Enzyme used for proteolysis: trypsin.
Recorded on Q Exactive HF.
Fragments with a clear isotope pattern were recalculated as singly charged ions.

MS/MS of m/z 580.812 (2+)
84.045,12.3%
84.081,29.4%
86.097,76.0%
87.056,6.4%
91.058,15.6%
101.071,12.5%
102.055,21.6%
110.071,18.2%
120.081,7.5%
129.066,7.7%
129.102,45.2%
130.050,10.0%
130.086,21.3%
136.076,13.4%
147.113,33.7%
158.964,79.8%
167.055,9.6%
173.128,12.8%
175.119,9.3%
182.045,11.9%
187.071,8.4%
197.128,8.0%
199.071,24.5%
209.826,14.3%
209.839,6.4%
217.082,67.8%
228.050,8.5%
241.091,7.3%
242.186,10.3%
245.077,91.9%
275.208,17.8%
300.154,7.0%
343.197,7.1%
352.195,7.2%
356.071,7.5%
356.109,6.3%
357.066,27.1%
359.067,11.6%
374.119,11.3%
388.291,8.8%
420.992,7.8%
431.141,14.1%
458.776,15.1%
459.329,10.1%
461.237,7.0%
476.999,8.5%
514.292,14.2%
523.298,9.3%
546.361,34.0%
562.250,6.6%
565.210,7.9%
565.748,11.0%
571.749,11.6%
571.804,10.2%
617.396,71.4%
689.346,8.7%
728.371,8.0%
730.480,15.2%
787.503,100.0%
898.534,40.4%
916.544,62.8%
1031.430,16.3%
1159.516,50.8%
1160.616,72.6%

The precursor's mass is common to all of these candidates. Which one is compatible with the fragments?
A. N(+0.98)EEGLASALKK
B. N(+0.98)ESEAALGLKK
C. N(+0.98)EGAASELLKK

Which one? A, N(+0.98)EEGLASALKK. Matched b and y ions: 14 for A, 7 for B and 7 for C.

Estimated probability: 98%
What each peak is: {"imm(E-18)": 84.045, "imm(K-17)": 84.081, "imm(L/I)": 86.097, "imm(E)": 102.055, "y1-18": 129.102, "y1-17": 130.086, "y1": 147.113, "EG internal": 187.071, "a2": 217.082, "b2-17": 228.050, "LK internal": 242.186, "b2": 245.077, "y2": 275.208, "EGL internal": 300.154, "LASA internal": 343.197, "b3-18": 356.109, "b3": 374.119, "y3": 388.291, "b4": 431.141, "y9(2+)": 458.776, "y4": 459.329, "y10-18(2+)": 514.292, "y10(2+)": 523.298, "y5": 546.361, "parent-18(2+)": 571.804, "y6": 617.396, "y7": 730.480, "y8": 787.503, "y9-18": 898.534, "y9": 916.544, "parent": 1160.616}